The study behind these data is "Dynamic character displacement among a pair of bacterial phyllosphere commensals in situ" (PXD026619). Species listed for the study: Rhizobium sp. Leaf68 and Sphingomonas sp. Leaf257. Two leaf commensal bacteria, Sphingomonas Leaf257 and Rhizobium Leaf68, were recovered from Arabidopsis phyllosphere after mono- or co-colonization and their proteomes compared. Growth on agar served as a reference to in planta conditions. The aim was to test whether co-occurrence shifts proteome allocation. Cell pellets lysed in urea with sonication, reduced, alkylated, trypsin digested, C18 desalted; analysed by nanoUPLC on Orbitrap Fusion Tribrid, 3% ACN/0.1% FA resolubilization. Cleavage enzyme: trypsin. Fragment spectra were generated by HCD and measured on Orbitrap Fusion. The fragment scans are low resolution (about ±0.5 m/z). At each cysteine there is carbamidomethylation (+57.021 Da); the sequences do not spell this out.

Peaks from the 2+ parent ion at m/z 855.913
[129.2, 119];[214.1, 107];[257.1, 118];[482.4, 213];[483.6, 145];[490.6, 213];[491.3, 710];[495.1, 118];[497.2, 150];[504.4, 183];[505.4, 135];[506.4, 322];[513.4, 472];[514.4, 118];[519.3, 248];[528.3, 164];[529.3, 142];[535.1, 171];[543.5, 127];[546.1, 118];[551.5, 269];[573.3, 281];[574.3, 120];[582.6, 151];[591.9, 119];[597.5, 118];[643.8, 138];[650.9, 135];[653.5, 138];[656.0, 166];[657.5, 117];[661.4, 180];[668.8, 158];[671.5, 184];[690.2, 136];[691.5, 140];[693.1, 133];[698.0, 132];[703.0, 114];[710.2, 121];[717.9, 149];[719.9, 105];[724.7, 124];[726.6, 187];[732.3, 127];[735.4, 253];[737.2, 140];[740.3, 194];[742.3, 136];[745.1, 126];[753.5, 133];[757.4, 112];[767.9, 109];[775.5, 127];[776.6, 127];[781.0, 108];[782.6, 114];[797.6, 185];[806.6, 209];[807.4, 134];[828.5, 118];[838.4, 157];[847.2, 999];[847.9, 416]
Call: QLTADDYEKDEKQK (90%)
PTMs: none
Monoisotopic mass: 1709.8108 Da
Share of listed intensity explained: 13%
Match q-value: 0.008
Residues whose order the peaks leave open: Q1-D5, D6-E8, K9-K14
Marked peaks: a2+ = 214.1; y2-H2O+ = 257.1; y9++ = 591.9; y6-H2O+ = 757.4; y6+ = 775.5; p-H2O++ = 847.2